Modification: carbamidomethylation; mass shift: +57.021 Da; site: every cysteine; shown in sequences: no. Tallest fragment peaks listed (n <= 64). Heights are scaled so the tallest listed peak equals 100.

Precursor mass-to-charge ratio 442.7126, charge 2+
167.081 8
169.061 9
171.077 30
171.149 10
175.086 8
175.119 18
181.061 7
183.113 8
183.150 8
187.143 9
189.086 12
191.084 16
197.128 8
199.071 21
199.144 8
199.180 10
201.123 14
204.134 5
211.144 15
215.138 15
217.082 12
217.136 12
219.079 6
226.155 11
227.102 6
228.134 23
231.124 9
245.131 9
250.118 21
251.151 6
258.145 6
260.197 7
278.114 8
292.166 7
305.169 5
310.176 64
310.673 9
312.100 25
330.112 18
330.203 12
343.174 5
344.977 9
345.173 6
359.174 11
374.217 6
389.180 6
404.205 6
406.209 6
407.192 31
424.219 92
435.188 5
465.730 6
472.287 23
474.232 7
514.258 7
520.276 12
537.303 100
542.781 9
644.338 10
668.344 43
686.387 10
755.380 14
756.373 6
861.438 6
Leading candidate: ESMLNYK - 0.99
Modified residues: none | Theoretical neutral mass: 883.4110 Da | Mass error: -0.3 ppm | Matched intensity: 56% | From protein: D-3-phosphoglycerate dehydrogenase (serA, O67741) | Neutral mass: 883.411 Da | Termini: one end was not made by the enzyme | Order not fixed by the main ion series: Y6-K7
Fragment assignments: 189.086 = a2, 191.084 = internal SM-CO, 199.071 = b2-H2O, 217.082 = b2, 217.136 = internal ML-CO, 219.079 = internal SM, 228.134 = internal LN, 245.131 = internal ML, 250.118 = internal NY-CO, 278.114 = internal NY, 292.166 = y2-H2O, 310.176 = y2, 330.112 = b3-H2O, 359.174 = internal MLN, 406.209 = y3-H2O, 407.192 = y3-NH3, 424.219 = y3, 520.276 = y4-NH3, 537.303 = y4, 668.344 = y5, 755.380 = y6

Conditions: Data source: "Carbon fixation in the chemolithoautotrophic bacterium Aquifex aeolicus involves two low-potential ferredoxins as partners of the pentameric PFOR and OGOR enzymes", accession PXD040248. The sample originates from Aquifex aeolicus. The sample: strain: VF5; material: cells; medium: SME mineral medium with thiosulfate under H2/CO2; time: late exponential phase; extract: total protein extract (5% SDS), S-Trap digestion. Digestion enzyme: trypsin. Instrument and fragmentation method: Q Exactive, HCD.